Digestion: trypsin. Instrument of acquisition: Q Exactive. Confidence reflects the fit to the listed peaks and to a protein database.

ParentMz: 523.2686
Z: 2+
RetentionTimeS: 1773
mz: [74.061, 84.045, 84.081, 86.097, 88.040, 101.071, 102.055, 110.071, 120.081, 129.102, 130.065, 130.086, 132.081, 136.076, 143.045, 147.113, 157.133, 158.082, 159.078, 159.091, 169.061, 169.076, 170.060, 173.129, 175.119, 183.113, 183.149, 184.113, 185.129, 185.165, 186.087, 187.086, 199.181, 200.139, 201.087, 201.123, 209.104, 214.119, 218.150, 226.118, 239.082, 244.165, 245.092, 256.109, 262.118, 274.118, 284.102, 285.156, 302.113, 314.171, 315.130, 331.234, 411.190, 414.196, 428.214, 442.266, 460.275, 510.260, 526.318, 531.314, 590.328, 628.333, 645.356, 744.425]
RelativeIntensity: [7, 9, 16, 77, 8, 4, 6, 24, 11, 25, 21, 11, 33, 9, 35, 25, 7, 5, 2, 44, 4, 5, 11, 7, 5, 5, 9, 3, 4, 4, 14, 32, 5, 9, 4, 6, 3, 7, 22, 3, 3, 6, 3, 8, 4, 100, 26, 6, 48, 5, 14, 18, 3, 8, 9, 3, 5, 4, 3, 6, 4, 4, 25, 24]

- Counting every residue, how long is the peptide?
  It contains 9 residues.

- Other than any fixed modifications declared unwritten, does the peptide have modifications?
  Negative.

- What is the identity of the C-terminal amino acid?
  Lysine, symbol K.

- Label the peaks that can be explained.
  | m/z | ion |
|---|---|
| 84.045 | immonium E-H2O |
| 84.081 | immonium K-NH3 |
| 86.097 | immonium L/I |
| 88.040 | a1 |
| 102.055 | immonium E |
| 129.102 | y1-H2O |
| 130.086 | y1-NH3 |
| 147.113 | y1 |
| 157.133 | int. LA-CO |
| 159.091 | immonium W |
| 185.129 | int. LA |
| 186.087 | int. NA |
| 200.139 | y2-H2O |
| 201.087 | int. AE |
| 201.123 | y2-NH3 |
| 214.119 | int. VN |
| 218.150 | y2 |
| 274.118 | a2 |
| 284.102 | b2-H2O |
| 285.156 | int. VNA |
| 302.113 | b2 |
| 314.171 | int. AEL |
| 315.130 | int. NAE |
| 331.234 | y3 |
| 414.196 | int. VNAE |
| 428.214 | int. NAEL |
| 442.266 | y4-H2O |
| 460.275 | y4 |
| 531.314 | y5 |
| 628.333 | y6-NH3 |
| 645.356 | y6 |
| 744.425 | y7 |

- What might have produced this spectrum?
  DWVNAELAK 99%